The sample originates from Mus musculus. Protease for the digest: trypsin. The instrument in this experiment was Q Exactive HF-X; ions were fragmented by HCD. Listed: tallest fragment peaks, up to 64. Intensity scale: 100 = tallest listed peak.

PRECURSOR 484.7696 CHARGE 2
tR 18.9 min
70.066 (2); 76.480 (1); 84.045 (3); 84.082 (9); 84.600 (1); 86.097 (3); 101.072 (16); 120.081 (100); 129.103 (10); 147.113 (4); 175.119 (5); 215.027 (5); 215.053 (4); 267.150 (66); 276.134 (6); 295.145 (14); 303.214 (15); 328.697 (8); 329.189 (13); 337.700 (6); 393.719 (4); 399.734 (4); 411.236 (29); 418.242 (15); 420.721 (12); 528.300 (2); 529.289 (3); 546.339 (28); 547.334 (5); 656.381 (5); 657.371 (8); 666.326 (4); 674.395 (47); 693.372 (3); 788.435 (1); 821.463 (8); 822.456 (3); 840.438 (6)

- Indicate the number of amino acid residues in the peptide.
  7 residues long.

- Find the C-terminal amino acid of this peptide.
  K = lysine.

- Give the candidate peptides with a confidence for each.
  FFQKDRK
Confidence: almost certain
Next best: none close

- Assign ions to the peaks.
  84.045: Q-NH3 immonium | 84.082: K-NH3 immonium | 101.072: Q immonium | 120.081: F immonium | 129.103: y1-H2O | 147.113: y1 | 267.150: a2 | 276.134: internal FQ | 295.145: b2 | 303.214: y2 | 328.697: y5-H2O++ | 329.189: y5-NH3++ | 337.700: y5++ | 411.236: y6++ | 418.242: y3 | 546.339: y4 | 656.381: y5-H2O | 657.371: y5-NH3 | 666.326: b5 | 674.395: y5 | 821.463: y6